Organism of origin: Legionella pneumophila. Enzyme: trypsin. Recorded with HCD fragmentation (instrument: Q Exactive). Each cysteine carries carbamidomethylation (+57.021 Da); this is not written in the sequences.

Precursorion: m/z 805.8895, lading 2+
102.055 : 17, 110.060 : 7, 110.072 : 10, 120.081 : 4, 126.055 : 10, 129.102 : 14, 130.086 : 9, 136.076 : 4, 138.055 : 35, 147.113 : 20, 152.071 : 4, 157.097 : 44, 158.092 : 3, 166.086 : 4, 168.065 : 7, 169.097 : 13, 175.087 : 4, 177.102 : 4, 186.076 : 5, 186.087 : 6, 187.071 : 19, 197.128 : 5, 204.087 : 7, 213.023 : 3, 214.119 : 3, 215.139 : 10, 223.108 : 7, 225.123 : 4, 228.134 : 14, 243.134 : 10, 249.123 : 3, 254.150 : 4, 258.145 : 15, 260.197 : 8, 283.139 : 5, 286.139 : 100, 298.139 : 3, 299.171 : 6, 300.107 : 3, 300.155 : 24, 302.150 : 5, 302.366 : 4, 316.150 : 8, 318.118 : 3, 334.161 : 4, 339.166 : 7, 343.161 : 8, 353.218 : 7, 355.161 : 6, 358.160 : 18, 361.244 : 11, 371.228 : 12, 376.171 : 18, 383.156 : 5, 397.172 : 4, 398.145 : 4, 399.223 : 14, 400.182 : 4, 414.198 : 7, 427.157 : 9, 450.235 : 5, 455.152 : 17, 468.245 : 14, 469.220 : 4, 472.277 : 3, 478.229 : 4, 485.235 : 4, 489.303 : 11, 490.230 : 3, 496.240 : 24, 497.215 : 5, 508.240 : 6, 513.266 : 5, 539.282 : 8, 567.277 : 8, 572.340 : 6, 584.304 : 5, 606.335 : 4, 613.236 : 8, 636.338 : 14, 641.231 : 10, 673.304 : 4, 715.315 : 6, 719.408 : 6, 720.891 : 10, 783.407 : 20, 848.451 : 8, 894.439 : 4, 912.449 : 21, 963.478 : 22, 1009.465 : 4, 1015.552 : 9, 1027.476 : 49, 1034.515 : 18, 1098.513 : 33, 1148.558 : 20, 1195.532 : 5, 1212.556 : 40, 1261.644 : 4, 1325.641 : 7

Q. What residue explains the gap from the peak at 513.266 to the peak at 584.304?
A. The observed gap, 71.038, agrees with the residue mass of alanine (A), 71.037.

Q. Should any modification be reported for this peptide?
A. Yes, list oxidation on M10.

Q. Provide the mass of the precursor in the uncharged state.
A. The neutral mass is 1609.764 Da, from (m/z − 1.00728) × 2.

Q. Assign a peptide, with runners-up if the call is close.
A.
* VGELNADEFM[Oxidation]QTIK (confident, 99%)

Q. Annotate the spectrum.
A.
* 102.055 = immonium E
* 120.081 = immonium F
* 129.102 = a2
* 130.086 = y1-NH3
* 147.113 = y1
* 157.097 = b2
* 158.092 = int. NA-CO
* 186.087 = int. NA
* 187.071 = int. GE
* 197.128 = int. TI-H2O
* 215.139 = int. TI
* 225.123 = int. EL-H2O
* 228.134 = int. LN
* 243.134 = int. EL
* 258.145 = a3
* 260.197 = y2
* 286.139 = b3
* 299.171 = int. LNA
* 300.155 = int. GEL
* 361.244 = y3
* 371.228 = a4
* 399.223 = b4
* 414.198 = int. GELN
* 472.277 = y4-NH3
* 489.303 = y4
* 490.230 = int. M[Oxidation]QTI
* 496.240 = b5-NH3
* 513.266 = b5
* 567.277 = b6-NH3
* 572.340 = y5-CH4SO
* 584.304 = b6
* 636.338 = y5
* 719.408 = y6-CH4SO
* 783.407 = y6
* 848.451 = y7-CH4SO
* 894.439 = y7-H2O
* 912.449 = y7
* 963.478 = y8-CH4SO
* 1009.465 = y8-H2O
* 1027.476 = y8
* 1034.515 = y9-CH4SO
* 1098.513 = y9
* 1148.558 = y10-CH4SO
* 1195.532 = y10-NH3
* 1212.556 = y10
* 1261.644 = y11-CH4SO
* 1325.641 = y11

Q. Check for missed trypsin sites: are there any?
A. Count: 0.

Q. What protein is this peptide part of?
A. Protein-disulfide reductase DsbD (C3928_04150, A0A2S6F3C9), residues 581 to 594; it is shared, with other genes numbering 2.

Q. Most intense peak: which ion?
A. The signal at m/z 286.139 is annotated b3: the first 3 residues (VGE), charge 1+.